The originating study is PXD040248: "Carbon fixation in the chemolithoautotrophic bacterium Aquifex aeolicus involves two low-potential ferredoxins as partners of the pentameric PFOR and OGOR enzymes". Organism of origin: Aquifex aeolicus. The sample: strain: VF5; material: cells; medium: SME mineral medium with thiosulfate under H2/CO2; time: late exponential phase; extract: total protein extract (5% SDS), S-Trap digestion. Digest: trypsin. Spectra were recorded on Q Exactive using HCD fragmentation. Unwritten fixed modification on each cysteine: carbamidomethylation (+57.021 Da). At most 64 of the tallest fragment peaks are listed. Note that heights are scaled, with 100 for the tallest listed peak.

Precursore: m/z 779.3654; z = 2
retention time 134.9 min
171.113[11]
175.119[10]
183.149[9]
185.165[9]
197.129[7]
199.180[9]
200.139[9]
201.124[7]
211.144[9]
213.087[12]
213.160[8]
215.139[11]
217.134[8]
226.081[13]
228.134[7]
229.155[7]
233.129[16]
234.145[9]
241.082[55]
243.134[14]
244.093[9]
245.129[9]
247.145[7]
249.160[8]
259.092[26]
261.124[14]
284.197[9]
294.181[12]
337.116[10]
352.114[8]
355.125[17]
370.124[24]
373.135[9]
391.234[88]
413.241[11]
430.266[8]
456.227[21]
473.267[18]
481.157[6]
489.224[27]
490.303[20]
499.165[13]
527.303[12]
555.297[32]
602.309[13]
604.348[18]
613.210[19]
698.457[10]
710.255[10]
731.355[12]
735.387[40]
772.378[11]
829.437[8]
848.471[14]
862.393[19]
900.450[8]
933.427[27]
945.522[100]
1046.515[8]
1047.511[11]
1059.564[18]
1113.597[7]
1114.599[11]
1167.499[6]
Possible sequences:
1. (pyro)-QEEENPLMNVPFK (almost certain)
Modifications: cyclisation to pyroglutamate on the N-terminus
Precursor error: -1.2 ppm
Intensity explained: 62%
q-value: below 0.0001
Observed mass: 1556.716 Da
Order not shown by the fragments: Q1-E2, F12-K13
Assignments:
183.149: int PL-CO
197.129: int VP
211.144: int PL
213.087: a(2)
217.134: int PF-CO
226.081: int EN-H2O
241.082: b(2)
244.093: int EN
245.129: int PF
259.092: int EE
294.181: y(2)
352.114: b(3)-H2O
355.125: int EEN-H2O
370.124: b(3)
373.135: int EEN
391.234: y(3)
456.227: int NPLM
473.267: y(8)(2+)
481.157: b(4)-H2O
490.303: y(4)
499.165: b(4)
555.297: int PLMNV
604.348: y(5)
613.210: b(5)
735.387: y(6)
848.471: y(7)
945.522: y(8)
1059.564: y(9)
1167.499: b(10)